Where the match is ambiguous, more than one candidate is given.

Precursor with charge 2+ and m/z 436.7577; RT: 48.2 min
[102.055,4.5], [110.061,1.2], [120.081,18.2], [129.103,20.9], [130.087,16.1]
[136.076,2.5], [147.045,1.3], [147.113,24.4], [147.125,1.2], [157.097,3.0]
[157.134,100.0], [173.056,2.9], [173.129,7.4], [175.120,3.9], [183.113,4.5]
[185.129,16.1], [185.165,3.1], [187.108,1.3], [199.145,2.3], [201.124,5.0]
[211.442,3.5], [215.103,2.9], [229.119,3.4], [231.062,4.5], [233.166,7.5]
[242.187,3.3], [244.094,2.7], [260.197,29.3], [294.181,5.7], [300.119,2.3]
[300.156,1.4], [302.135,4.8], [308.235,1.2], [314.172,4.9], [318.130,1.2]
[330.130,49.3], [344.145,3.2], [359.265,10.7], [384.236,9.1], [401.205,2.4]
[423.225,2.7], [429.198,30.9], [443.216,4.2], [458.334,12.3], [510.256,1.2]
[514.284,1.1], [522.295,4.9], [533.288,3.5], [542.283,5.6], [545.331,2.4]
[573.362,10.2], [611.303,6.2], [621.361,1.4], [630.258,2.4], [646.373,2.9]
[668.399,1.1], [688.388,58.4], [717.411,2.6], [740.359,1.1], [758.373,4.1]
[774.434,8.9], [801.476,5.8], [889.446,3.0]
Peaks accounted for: 129.103 y1-H2O; 130.087 y1-NH3; 147.113 y1; 157.134 a2; 185.129 b2; 187.108 DV-CO internal; 199.145 VV internal; 201.124 LD-CO internal; 215.103 DV internal; 229.119 LD internal; 231.062 DD internal; 242.187 y2-H2O; 260.197 y2; 300.156 b3; 314.172 DVV internal; 330.130 DDV internal; 344.145 LDD internal; 359.265 y3; 429.198 DDVV internal; 443.216 LDDV internal; 458.334 y4; 573.362 y5; 688.388 y6; 801.476 y7
Likeliest peptide: ALDDVVIK
Posterior probability: 99%
Runners-up: none found
Elemental formula: C39H69N9O13 | Calculated monoisotopic mass: 871.5015 Da | Cleavages seen: 7 of 7 | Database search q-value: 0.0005 | Protein match: Pyruvate, phosphate dikinase (ppdK, Q181Z4) | Location: 485-492 | Taxon: Clostridioides difficile | Measured neutral mass: 871.501 Da | Order taken from the database: none
Likely co-fragmented peptide: VGALMNIR, charge 2, m/z 437.25; its peaks: 157.097 b2; 175.120 y1; 533.288 y4; 646.373 y5; 717.411 y6; 774.434 y7

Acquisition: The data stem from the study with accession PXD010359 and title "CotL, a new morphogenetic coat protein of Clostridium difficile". Sampled organism(s): Clostridioides difficile 630. Sample details: strain: 630; material: spores; extract: total spore proteins, urea 8 M. The proteins were cleaved with trypsin. MS instrument: Q Exactive HF | fragmentation: HCD.